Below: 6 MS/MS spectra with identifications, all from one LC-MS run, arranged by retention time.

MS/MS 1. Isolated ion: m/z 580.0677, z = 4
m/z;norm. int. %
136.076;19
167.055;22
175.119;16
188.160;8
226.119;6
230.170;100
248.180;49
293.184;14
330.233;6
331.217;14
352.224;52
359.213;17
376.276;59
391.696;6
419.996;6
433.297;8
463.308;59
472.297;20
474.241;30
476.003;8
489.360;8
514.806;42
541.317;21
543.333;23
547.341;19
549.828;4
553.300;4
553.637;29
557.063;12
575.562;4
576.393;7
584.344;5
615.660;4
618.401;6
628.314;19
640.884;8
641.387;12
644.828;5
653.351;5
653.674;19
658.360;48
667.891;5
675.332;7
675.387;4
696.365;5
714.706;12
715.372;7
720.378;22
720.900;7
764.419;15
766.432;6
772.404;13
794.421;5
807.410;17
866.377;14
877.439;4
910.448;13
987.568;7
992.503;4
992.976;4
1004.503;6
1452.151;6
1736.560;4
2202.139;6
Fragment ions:
230.170 intact tag
376.276 y1
352.224 y4++
658.360 b4
514.806 y7++
553.637 y12+++
543.333 b3
472.297 b2
547.341 y3
359.213 b1
807.410 b12++
764.419 y11-NH3++
331.217 a1
772.404 b5
641.387 y9-NH3++ 13C
640.884 y9-NH3++
433.297 y2
720.900 y10-NH3++
644.828 b9++
653.351 y15+++
584.344 y8-NH3++
575.562 prec-NH3++++
615.660 y14+++
Call: [TMT6plex]-ELADNSC[Carbamidomethyl]LRPIDRNGK[TMT6plex] isolated at M+1
Posterior probability: 0.99

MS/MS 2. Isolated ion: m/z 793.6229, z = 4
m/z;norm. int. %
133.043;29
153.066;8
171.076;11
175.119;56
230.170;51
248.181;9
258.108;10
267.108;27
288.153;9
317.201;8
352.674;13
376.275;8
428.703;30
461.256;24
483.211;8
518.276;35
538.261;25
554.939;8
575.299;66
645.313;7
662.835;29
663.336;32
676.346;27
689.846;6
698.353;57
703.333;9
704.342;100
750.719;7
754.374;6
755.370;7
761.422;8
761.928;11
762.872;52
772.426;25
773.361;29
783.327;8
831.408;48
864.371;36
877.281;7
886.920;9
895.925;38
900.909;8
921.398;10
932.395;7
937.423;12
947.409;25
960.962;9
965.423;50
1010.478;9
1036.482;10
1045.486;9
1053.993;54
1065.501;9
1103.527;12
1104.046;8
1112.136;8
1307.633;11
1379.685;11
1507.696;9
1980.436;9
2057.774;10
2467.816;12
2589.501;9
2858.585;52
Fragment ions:
704.342 b6
575.299 b5
698.353 y12++
175.119 y1
1053.993 y18++
762.872 y13++
230.170 intact tag
965.423 b8
831.408 y14++
895.925 y15++
864.371 b7
518.276 b4
663.336 y11++ 13C
662.835 y11++
133.043 immonium C(cam)
267.108 int. EH
676.346 a6
947.409 b8-H2O
538.261 y4
461.256 b3
1103.527 y19++
937.423 a8
1307.633 y11-NH3
258.108 int. QE
1010.478 y17++
288.153 int. TVS
1045.486 y18-NH3++
886.920 y15-H2O++
317.201 b1
689.846 y12-NH3++
Call: [TMT6plex]-SSGGGEC[Carbamidomethyl]TVSTQEHEAPGTFRVEFSER isolated at M+1
Posterior probability: 0.99

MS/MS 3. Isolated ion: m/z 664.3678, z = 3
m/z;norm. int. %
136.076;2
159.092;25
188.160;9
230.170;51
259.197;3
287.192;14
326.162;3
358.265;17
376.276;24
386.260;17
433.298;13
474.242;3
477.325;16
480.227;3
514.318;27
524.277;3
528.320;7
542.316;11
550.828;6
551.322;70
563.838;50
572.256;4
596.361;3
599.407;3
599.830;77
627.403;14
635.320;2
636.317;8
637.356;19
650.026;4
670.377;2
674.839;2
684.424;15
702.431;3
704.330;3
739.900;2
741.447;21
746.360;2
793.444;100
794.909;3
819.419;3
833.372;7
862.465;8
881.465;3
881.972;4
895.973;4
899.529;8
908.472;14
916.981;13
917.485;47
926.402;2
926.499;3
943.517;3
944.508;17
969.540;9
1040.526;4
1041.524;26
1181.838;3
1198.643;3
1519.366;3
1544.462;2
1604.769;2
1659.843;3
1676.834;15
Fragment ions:
793.444 y5
599.830 b9++
230.170 intact tag
514.318 b3
159.092 immonium W
376.276 y1
741.447 b6
637.356 y3
386.260 b2
358.265 a2
477.325 y2
684.424 b5
627.403 b4
287.192 b1
908.472 y6
542.316 b8++
524.277 y7-NH3++
599.407 a4
1198.643 b9
259.197 a1
794.909 y12-NH3++
Call: [TMT6plex]-GVQLGGWRDGVC[Carbamidomethyl]TK[TMT6plex]
Posterior probability: 0.99

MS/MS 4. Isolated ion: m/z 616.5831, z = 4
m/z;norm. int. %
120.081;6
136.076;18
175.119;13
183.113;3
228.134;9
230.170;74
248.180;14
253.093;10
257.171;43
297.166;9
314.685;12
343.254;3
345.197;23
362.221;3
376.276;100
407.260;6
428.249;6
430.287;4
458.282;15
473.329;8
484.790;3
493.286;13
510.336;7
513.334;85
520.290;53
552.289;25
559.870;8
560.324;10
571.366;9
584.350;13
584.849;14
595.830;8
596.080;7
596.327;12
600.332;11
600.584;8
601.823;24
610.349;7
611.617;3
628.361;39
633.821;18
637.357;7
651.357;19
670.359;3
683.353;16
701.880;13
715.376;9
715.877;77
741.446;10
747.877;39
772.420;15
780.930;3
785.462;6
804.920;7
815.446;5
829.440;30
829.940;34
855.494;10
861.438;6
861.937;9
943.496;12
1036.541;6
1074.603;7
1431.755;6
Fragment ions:
376.276 y1
513.334 y2
230.170 intact tag
257.171 y2++
628.361 y3
747.877 b10++
552.289 b7++
345.197 b1
633.821 b8++
136.076 immonium Y
683.353 b9++
458.282 b2
314.685 y3++
600.332 prec-CH4SO++++
855.494 y5
741.446 y4
253.093 int. DH
861.937 b12++ 13C
228.134 int. IN
571.366 b3
600.584 prec-CH4SO++++ 13C
610.349 y3-H2O
428.249 y5++
861.438 b12++
430.287 a2
362.221 y4-H2O++
484.790 y6++
Call: [TMT6plex]-DLINRM[Oxidation]DYVEINIDHK[TMT6plex] isolated at M+1
Posterior probability: 0.99

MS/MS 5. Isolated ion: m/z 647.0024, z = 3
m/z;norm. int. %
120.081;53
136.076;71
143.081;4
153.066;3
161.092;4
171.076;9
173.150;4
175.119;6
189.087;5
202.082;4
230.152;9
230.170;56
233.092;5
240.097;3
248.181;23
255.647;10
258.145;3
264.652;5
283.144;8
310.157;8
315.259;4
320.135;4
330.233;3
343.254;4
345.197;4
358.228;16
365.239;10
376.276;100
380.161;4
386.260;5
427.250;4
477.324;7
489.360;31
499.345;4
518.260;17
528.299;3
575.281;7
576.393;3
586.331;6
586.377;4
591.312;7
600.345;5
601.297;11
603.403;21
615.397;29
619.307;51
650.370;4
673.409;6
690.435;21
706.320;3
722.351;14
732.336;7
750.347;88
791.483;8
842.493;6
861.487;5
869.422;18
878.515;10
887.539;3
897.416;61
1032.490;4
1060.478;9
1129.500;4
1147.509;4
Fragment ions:
376.276 y1
750.347 b4
136.076 immonium Y
897.416 b5
230.170 intact tag
120.081 immonium F
619.307 b3
489.360 y2
690.435 y4
603.403 y3
869.422 a5
518.260 b2
358.228 b1
722.351 a4
601.297 b3-H2O
878.515 y6
171.076 int. ST-H2O
1060.478 b6
791.483 y5
591.312 a3
732.336 b4-H2O
673.409 y4-NH3
861.487 y6-NH3
189.087 int. ST
1147.509 b7
1129.500 b7-H2O
586.377 y3-NH3
380.161 int. TMF
161.092 int. ST-CO
202.082 int. SN
1032.490 a6
330.233 a1
Call: [TMT6plex]-QC[Carbamidomethyl]TMFYSTSNIK[TMT6plex] isolated at M+1
Posterior probability: 0.99

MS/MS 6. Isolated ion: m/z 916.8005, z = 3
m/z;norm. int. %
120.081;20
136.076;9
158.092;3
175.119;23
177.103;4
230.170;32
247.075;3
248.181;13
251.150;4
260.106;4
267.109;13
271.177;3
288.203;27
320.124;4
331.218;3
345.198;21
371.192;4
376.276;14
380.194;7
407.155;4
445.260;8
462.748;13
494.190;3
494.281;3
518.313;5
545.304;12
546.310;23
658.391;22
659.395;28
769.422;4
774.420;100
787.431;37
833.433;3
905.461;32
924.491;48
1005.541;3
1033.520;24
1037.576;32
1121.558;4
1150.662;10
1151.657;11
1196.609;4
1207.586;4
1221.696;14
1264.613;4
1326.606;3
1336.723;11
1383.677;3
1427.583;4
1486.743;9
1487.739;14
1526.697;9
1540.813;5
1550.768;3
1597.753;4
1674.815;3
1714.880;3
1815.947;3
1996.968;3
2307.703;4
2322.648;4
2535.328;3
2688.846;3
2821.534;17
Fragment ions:
774.420 b5
924.491 y7
787.431 y6
230.170 intact tag
905.461 b6
1037.576 y8
659.395 b4
288.203 y2
1033.520 b7
546.310 b3
175.119 y1
658.391 y5
120.081 immonium F
1221.696 y10
267.109 int. HE
462.748 y7++
545.304 y4
1151.657 y9 13C
1336.723 y11
1150.662 y9
1526.697 b12
445.260 b2
380.194 int. LHE
1540.813 y13
518.313 a3
320.124 int. GFD
769.422 y6-H2O
1264.613 b10
260.106 int. MQ
1597.753 b13
407.155 int. SGFD
371.192 int. EIQ
1207.586 b9
251.150 int. LH
1714.880 y15
331.218 b1
158.092 y1-NH3
271.177 y2-NH3
247.075 int. DM
Call: [TMT6plex]-TNTLDMQSSGFDALLHEIQEIR isolated at M+1
Posterior probability: 0.99

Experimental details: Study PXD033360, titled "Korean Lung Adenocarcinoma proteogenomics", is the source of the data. The analysed material came from Homo sapiens. Sample details: material: lung tissue; clinical group: never-smoker lung adenocarcinoma without EGFR or ALK alteration; extract: tryptic peptides, high-pH reversed-phase fraction, global proteome; fraction: 12. Enzyme used for proteolysis: trypsin. Instrument used: Q Exactive. Fragmentation used: HCD.